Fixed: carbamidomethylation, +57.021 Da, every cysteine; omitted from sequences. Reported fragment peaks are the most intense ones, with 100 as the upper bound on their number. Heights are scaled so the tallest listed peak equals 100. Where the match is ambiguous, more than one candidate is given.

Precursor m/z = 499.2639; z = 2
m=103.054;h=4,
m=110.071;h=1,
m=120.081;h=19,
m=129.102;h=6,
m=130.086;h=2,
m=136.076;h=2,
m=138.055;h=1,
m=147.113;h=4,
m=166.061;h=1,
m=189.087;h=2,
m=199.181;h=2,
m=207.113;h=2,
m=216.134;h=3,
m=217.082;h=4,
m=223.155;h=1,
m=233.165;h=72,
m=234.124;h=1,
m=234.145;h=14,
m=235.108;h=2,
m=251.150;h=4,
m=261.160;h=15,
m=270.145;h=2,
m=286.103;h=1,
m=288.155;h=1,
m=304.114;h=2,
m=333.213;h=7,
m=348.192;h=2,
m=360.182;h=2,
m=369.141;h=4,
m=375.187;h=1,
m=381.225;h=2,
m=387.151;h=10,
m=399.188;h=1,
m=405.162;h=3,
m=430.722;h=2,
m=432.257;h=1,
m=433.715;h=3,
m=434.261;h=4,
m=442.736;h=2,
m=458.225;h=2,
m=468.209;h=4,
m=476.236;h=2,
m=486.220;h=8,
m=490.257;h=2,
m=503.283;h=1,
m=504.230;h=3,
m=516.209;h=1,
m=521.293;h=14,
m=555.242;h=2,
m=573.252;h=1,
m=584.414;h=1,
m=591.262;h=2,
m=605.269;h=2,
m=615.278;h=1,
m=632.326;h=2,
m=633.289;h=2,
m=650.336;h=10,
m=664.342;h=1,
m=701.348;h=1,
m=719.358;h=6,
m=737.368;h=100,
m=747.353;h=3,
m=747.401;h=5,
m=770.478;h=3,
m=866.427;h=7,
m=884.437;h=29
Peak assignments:
mz,ion
147.113,y1
234.145,y2
333.213,y3
434.261,y4
521.293,y5
650.336,y6
737.368,y7
884.437,y8
261.160,b2
348.192,b3
129.102,y1-H2O
130.086,y1-NH3
216.134,y2-H2O
503.283,y5-H2O
632.326,y6-H2O
719.358,y7-H2O
360.182,y7-H2O++
866.427,y8-H2O
433.715,y8-H2O++
233.165,a2
490.257,parent-H2O++
189.087,internal-ST
207.113,internal-FS-CO
217.082,internal-SE
235.108,internal-FS
270.145,internal-STV-H2O
286.103,internal-SES-H2O
288.155,internal-STV
304.114,internal-SES
375.187,internal-STVS
405.162,internal-SEST
120.081,immonium F
Likeliest peptide: LFSESTVSK, probability 0.99
Modified residues: none | Molecular formula: C44H72N10O16 | Monoisotopic mass: 996.5128 Da | Error: +0.5 ppm | Backbone bonds with an ion: 8 of 8 | Residues the ladder does not order: none

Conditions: Organisms in this study: Sulfurospirillum multivorans and Sulfurospirillum cavolei NBRC 109482. Experimental condition: material: cells; extract: crude extract, short SDS gel cleanup. Proteins were cut into peptides with trypsin. MS/MS on Orbitrap Fusion, fragmentation by HCD.